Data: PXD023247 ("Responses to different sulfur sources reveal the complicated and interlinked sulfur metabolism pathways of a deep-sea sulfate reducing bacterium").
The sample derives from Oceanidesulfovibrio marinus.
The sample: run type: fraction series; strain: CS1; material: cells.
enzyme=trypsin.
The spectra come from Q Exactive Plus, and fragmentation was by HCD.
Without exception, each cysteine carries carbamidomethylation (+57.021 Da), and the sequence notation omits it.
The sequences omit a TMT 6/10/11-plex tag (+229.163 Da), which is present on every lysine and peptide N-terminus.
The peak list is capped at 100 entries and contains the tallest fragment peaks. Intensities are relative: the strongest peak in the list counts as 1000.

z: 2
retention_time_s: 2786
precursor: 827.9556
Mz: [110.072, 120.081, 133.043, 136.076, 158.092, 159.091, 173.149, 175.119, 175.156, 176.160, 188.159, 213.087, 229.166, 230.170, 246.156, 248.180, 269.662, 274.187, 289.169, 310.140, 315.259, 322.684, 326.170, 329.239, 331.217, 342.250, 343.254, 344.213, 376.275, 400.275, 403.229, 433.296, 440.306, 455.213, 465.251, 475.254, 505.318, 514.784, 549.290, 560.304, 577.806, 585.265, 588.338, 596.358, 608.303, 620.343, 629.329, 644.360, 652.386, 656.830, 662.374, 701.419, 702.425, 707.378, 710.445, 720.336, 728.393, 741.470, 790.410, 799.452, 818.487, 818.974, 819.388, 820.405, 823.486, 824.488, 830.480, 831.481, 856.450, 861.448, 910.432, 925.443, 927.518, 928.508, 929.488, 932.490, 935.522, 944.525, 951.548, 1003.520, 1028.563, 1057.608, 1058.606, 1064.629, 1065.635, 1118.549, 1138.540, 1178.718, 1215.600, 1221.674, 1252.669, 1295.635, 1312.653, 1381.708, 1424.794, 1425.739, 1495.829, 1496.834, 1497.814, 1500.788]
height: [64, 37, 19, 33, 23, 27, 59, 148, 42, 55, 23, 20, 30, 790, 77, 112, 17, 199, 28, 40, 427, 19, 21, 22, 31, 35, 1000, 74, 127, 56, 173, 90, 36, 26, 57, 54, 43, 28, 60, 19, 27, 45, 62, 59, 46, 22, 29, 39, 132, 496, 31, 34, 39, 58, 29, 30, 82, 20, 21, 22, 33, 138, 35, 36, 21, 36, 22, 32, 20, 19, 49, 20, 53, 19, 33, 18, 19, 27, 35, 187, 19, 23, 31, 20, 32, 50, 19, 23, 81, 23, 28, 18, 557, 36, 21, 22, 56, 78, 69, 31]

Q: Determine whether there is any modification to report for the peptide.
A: None to report.

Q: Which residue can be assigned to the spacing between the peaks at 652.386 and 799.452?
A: Delta = 147.066; match: phenylalanine (F) (residue mass 147.068).

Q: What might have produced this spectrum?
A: LPPDFQPLDEVR
Conf.: 0.99

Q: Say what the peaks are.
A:
ion	m/z
Imm-F	120.081
y1-NH3	158.092
y1	175.119
internal-PD	213.087
cleaved tag	230.170
y2	274.187
internal-PPD	310.140
a1	315.259
internal-PLD	326.170
b1	343.254
y3	403.229
b2	440.306
internal-PLDE	455.213
internal-PPDFQ	585.265
y10^2	608.303
b4	652.386
y11^2	656.830
y6	728.393
b5	799.452
y7	856.450
b6	927.518
y8	1003.520
y9	1118.549
y10	1215.600
b9	1252.669
y11-NH3	1295.635
y11	1312.653
b10	1381.708
Further peaks fit a co-eluting peptide: NMLLQNLYGK [z=2] - y1 376.275, y2 433.296, b2 475.254, b3 588.338, y3 596.358, b4 701.419, y5 823.486, y6 951.548, y7 1064.629